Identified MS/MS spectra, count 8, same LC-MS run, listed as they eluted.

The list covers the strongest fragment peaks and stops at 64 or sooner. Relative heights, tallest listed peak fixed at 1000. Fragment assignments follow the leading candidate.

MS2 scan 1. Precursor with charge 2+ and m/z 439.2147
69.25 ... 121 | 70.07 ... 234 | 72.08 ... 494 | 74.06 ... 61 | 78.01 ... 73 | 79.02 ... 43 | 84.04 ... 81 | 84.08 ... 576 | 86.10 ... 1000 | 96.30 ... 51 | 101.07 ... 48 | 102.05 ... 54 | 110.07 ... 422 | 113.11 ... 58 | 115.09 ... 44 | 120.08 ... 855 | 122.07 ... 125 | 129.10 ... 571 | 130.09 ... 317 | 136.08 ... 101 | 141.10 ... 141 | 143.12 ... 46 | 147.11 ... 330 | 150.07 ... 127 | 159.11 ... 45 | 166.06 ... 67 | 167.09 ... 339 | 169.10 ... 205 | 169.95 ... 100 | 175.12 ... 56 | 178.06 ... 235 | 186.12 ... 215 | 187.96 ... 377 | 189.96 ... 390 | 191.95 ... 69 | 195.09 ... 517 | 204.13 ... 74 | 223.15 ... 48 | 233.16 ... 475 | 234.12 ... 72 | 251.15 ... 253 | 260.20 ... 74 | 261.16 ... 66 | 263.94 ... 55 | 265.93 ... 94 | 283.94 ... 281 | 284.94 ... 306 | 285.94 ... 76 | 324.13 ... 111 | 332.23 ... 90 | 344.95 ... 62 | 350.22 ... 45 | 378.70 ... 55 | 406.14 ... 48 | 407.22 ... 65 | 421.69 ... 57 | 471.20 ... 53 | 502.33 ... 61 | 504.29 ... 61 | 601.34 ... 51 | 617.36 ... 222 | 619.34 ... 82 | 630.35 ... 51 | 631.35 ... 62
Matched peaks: y1 +K at 147.11, y2 +L at 260.20, b2 +GH at 195.09, b3 +E at 324.13, b4 +F at 471.20, y1-H2O at 129.10, y1-NH3 at 130.09, y5-CH4SO at 619.34, a2 at 167.09, imm(E-H2O) at 84.04, imm(K-NH3) at 84.08, imm(L/I) at 86.10, imm(E) at 102.05, imm(H) at 110.07, imm(F) at 120.08
Putative IDs: {"GHEFM[Oxidation]LK": 0.99}
Precursor mass error: -1.7 ppm | Share of listed intensity explained: 46% | Taxon: Escherichia coli | Precursor neutral mass: 876.415 Da | Order not shown by the fragments: G1-H2

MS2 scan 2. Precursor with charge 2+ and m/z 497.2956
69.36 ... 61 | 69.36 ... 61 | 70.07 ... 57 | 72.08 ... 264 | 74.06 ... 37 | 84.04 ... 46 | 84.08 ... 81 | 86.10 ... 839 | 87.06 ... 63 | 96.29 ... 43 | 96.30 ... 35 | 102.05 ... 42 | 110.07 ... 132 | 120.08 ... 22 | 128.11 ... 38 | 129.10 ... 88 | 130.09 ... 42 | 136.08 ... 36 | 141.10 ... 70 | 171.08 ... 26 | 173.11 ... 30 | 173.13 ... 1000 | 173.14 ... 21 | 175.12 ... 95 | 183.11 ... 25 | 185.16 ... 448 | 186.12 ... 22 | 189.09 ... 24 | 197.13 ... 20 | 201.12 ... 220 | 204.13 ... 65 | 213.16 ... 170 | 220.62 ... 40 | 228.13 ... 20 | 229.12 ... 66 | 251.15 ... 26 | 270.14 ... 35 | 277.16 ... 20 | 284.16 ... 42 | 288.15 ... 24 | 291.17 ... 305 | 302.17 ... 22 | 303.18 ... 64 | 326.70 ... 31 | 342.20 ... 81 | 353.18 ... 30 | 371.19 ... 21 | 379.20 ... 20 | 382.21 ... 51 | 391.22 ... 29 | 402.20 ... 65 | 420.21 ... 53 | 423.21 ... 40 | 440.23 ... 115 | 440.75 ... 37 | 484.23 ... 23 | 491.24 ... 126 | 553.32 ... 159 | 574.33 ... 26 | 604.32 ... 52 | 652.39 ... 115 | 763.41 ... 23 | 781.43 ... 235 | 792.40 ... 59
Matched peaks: y1 +R at 175.12, y2 +Q at 303.18, y3 +H at 440.23, y4 +I at 553.32, y4^2 at 277.16, y5 +V at 652.39, y5^2 at 326.70, y6 +E at 781.43, y6^2 at 391.22, y7^2 +V at 440.75, b2 +LV at 213.16, b3 +E at 342.20, y3-NH3 at 423.21, y6-H2O at 763.41, y6-H2O^2 at 382.21, a2 at 185.16, int. VE-CO at 201.12, int. VE at 229.12, int. IH at 251.15, imm(V) at 72.08, imm(E-H2O) at 84.04, imm(L/I) at 86.10, imm(E) at 102.05, imm(H) at 110.07
Putative IDs: {"LVEVIHQR": 0.99}
Precursor mass error: -0.1 ppm | Share of listed intensity explained: 53% | Taxon: Escherichia coli | Precursor neutral mass: 992.577 Da | Order not shown by the fragments: none

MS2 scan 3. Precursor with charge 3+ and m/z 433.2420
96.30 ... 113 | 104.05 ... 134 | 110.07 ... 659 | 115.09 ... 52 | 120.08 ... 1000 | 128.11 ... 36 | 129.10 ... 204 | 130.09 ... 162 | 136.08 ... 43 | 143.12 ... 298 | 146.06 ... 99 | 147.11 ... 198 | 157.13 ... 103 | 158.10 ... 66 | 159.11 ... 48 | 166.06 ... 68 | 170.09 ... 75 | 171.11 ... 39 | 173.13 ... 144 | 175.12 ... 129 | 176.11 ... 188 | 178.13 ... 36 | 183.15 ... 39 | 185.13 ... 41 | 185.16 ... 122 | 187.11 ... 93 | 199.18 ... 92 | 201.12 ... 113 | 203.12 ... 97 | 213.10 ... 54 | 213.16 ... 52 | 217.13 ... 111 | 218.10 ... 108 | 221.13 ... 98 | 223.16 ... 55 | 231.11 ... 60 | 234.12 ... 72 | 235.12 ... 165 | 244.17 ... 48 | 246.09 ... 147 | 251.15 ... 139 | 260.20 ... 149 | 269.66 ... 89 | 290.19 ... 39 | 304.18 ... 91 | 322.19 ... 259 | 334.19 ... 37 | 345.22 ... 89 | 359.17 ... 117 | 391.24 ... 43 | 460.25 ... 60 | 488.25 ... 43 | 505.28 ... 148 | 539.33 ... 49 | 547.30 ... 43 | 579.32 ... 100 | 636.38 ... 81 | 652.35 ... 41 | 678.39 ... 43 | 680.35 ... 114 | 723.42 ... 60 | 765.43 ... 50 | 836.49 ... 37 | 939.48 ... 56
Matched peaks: y1 +K at 147.11, y2 +I at 260.20, y3 +M at 391.24, y4 +N at 505.28, b2 +AL at 185.13, b3 +H at 322.19, b7 at 680.35, y1-H2O at 129.10, y1-NH3 at 130.09, y4-NH3 at 488.25, b3-H2O at 304.18, a2 at 157.13, a7 at 652.35, int. GI-CO at 143.12, int. GI at 171.11, int. NM-CO at 218.10, int. LH-CO at 223.16, int. HP at 235.12, int. NM at 246.09, int. LH at 251.15, int. INM at 359.17, imm(M) at 104.05, imm(H) at 110.07, imm(F) at 120.08
Putative IDs: {"ALHPFGGINMIK": 0.99}
Precursor mass error: +2.2 ppm | Share of listed intensity explained: 60% | Taxon: Escherichia coli | Precursor neutral mass: 1296.704 Da | Order not shown by the fragments: A1-L2, P4-G7

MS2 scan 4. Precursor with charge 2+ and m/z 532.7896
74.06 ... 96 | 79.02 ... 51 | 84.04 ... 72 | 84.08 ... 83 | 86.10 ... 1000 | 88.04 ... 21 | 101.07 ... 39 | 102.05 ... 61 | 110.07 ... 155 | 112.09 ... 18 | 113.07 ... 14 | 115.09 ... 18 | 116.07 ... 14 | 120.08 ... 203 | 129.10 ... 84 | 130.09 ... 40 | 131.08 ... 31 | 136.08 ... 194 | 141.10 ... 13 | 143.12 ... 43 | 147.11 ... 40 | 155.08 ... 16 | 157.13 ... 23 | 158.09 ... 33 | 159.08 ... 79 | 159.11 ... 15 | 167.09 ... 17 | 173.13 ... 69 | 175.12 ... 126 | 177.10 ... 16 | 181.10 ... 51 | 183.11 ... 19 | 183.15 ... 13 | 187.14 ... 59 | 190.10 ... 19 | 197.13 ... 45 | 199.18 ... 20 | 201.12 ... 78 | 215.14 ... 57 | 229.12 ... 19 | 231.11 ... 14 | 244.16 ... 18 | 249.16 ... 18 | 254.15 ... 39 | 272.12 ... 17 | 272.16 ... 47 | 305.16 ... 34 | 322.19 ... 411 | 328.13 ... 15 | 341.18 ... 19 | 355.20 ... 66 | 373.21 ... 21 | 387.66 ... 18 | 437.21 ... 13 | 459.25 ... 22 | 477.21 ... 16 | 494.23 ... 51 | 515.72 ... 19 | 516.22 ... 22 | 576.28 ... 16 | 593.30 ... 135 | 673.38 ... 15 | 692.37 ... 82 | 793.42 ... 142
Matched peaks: y1 +R at 175.12, y2 +F at 322.19, y4 +GD at 494.23, y5 +V at 593.30, y6 +V at 692.37, y7 +T at 793.42, b2 +TG at 159.08, b3 +I at 272.16, b4 +T at 373.21, y1-NH3 at 158.09, y2-NH3 at 305.16, y4-NH3 at 477.21, y5-NH3 at 576.28, b3-H2O at 254.15, b4-H2O at 355.20, a1 at 74.06, a2 at 131.08, a3 at 244.16, int. TV-CO at 173.13, int. TV-H2O at 183.11, int. IT-CO at 187.14, int. IT-H2O at 197.13, int. TV at 201.12, int. IT at 215.14, int. VGD at 272.12, imm(L/I) at 86.10, imm(D) at 88.04, imm(R-NH3) at 112.09, imm(F) at 120.08
Putative IDs: {"TGITVVGDFR": 0.99}
Precursor mass error: -1.5 ppm | Share of listed intensity explained: 70% | Taxon: Escherichia coli | Precursor neutral mass: 1063.565 Da | Order not shown by the fragments: T1-G2, G7-D8

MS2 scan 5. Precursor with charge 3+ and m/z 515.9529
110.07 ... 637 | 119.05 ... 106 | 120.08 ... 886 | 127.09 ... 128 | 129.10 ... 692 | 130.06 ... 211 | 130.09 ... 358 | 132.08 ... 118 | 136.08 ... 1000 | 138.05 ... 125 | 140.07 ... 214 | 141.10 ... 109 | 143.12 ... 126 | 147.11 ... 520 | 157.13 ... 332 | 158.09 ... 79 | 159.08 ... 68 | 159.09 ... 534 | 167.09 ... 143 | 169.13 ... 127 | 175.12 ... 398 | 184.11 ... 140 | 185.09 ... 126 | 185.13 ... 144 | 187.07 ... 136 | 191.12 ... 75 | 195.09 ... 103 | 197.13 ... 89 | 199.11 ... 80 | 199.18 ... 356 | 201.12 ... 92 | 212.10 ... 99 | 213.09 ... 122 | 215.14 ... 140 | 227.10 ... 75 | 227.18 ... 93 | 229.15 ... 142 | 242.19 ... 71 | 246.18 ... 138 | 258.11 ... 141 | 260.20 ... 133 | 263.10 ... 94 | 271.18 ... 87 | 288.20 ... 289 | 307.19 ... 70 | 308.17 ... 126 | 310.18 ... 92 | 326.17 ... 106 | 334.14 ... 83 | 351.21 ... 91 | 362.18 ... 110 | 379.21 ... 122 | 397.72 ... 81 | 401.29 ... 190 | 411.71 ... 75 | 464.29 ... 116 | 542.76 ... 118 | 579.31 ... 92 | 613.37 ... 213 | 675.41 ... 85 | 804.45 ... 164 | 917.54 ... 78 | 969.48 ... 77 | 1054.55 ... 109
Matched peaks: y1 +K at 147.11, y2 +V at 246.18, y4 +FA at 464.29, y5 +D at 579.31, y9 at 1054.55, b2 +IA at 185.13, y1-H2O at 129.10, y1-NH3 at 130.09, y2-NH3 at 229.15, a2 at 157.13, int. LGH at 308.17, int. DFA at 334.14, int. ALGH at 379.21, imm(H) at 110.07, imm(F) at 120.08, imm(Y) at 136.08
Putative IDs: {"IALGHAQYIDFAVK": 0.90}
Precursor mass error: +1.1 ppm | Share of listed intensity explained: 46% | Taxon: Escherichia coli | Precursor neutral mass: 1544.837 Da | Order not shown by the fragments: I1-A2, L3-H5, A6-I9, F11-A12

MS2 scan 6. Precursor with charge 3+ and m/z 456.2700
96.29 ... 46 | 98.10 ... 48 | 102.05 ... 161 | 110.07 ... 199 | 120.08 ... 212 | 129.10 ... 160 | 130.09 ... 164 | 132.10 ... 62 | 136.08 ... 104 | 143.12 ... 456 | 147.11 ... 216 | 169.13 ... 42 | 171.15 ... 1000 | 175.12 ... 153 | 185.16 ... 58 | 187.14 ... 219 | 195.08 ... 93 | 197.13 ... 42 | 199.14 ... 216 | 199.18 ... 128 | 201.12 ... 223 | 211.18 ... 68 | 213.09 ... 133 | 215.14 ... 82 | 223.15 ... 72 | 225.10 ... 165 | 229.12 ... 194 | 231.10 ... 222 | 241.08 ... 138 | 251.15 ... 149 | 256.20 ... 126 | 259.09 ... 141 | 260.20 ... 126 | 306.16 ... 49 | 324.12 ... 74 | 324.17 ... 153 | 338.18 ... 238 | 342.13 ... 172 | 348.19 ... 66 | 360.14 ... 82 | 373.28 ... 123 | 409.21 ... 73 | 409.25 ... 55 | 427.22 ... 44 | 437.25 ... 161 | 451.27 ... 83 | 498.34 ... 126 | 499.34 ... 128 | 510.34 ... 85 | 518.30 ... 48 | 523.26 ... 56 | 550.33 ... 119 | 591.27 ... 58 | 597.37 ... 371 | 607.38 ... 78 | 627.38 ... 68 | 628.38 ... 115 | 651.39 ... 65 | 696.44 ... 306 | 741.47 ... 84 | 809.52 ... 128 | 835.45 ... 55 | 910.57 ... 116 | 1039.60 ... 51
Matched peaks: y1 +K at 147.11, y2 +L at 260.20, y3 +L at 373.28, y3^2 at 187.14, y4 +H at 510.34, y5 +S at 597.37, y6 +V at 696.44, y7 +L at 809.52, y8 +T at 910.57, b2 +VV at 199.14, y1-H2O at 129.10, y1-NH3 at 130.09, a2 at 171.15, int. VSH-H2O at 306.16, int. VSH at 324.17, int. SHL at 338.18, int. EET-H2O at 342.13, int. EET at 360.14, int. LVSH at 437.25, int. SHLL at 451.27, imm(E) at 102.05, imm(H) at 110.07
Putative IDs: {"VVEETLVSHLLK": 0.99}
Precursor mass error: +1.0 ppm | Share of listed intensity explained: 50% | Taxon: Escherichia coli | Precursor neutral mass: 1365.788 Da | Order not shown by the fragments: none

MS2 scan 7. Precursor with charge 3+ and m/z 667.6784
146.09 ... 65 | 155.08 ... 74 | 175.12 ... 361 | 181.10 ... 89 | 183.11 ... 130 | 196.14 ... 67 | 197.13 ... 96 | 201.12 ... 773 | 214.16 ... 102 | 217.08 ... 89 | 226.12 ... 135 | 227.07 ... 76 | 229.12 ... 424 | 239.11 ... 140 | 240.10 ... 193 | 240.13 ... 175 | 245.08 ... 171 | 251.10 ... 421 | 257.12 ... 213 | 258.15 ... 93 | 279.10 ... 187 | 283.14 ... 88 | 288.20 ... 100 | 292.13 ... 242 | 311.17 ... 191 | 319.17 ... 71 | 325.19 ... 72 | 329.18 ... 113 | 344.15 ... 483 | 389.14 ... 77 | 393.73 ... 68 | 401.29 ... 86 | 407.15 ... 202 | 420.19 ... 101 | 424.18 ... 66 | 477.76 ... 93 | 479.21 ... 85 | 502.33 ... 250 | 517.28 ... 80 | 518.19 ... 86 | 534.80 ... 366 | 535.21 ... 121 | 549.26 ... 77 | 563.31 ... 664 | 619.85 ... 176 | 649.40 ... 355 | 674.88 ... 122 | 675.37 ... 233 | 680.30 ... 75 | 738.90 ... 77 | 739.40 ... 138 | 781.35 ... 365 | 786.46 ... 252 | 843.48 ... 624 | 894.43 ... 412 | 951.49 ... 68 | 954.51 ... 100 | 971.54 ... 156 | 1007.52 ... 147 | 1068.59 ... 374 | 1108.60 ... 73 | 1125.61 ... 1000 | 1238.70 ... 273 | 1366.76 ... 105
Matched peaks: y1 +R at 175.12, y2 +L at 288.20, y3 +L at 401.29, y4 +T at 502.33, y5 +F at 649.40, y6 +H at 786.46, y6^2 at 393.73, y7 +G at 843.48, y8 +Q at 971.54, y9 +P at 1068.59, y9^2 at 534.80, y10 +G at 1125.61, y10^2 at 563.31, y11 +I at 1238.70, y11^2 at 619.85, y12 +Q at 1366.76, b2 +VE at 229.12, b3 +D at 344.15, y8-NH3 at 954.51, y8-NH3^2 at 477.76, y12-H2O^2 at 674.88, y12-NH3^2 at 675.37, y13-H2O^2 at 738.90, y13-NH3^2 at 739.40, a2 at 201.12, int. GP at 155.08, int. ED-CO at 217.08, int. PQ at 226.12, int. ED-H2O at 227.07, int. ED at 245.08, int. DY-CO at 251.10, int. QQ at 257.12, int. DY at 279.10, int. GPQ at 283.14, int. YQ at 292.13, int. DYQ at 407.15, int. DYQQ at 535.21
Putative IDs: {"VEDYQQIGPQGHFTLLR": 0.99}
Precursor mass error: +0.9 ppm | Share of listed intensity explained: 75% | Taxon: Escherichia coli | Precursor neutral mass: 2000.013 Da | Order not shown by the fragments: V1-E2, Y4-Q5

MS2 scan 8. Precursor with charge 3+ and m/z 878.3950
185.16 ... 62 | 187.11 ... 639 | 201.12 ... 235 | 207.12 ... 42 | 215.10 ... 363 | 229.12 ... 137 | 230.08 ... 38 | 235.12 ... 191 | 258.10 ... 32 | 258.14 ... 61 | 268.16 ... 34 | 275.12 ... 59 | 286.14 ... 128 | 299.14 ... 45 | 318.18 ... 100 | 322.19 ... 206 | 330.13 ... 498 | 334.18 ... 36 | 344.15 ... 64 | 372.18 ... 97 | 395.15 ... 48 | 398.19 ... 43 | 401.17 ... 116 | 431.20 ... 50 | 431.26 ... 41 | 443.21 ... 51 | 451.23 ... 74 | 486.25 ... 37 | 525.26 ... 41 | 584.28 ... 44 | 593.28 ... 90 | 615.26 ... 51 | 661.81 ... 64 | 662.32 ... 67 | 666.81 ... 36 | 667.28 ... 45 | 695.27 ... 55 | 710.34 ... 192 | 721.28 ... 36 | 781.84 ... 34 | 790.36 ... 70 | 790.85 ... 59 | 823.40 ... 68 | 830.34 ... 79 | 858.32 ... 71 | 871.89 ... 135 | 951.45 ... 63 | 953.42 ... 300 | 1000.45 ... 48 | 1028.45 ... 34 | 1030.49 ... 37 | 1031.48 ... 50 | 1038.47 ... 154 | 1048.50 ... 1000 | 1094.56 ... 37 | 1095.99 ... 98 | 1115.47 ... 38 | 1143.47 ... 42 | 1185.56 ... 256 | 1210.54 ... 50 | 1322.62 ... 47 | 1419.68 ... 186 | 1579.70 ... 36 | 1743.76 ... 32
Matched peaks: y2 +FR at 322.19, y3 +E at 451.23, y7 at 823.40, y8 +Q at 951.45, y9 +P at 1048.50, y10 +H at 1185.56, y10^2 at 593.28, y11 +H at 1322.62, y11^2 at 661.81, y12 +P at 1419.68, y12^2 at 710.34, y13 +C[Carbamidomethyl] at 1579.70, y13^2 at 790.36, y14^2 +Y at 871.89, y15^2 +Y at 953.42, y17^2 +GI at 1038.47, y18^2 +D at 1095.99, b2 +DV at 215.10, b3 +D at 330.13, b4 +L at 443.21, b6 +DG at 615.26, y5-NH3 at 662.32, y9-H2O at 1030.49, y9-NH3 at 1031.48, y10-H2O^2 at 584.28, y13-NH3^2 at 781.84, a2 at 187.11, int. DL-CO at 201.12, int. PH-CO at 207.12, int. DL at 229.12, int. PH at 235.12, int. HH at 275.12, int. LDG at 286.14, int. GIY at 334.18, int. DLD at 344.15, int. PHH at 372.18, int. C[Carbamidomethyl]PH at 395.15, int. DLDG at 401.17
Putative IDs: {"DVDLDGIYYC[Carbamidomethyl]PHHPQGSVEEFR": 0.99}
Precursor mass error: -0.8 ppm | Share of listed intensity explained: 83% | Taxon: Escherichia coli | Precursor neutral mass: 2632.163 Da | Order not shown by the fragments: D1-V2, G16-E19, F21-R22

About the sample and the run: The sample is from Escherichia coli. Protein digestion was performed with trypsin. Spectra from Q Exactive, fragmentation method HCD.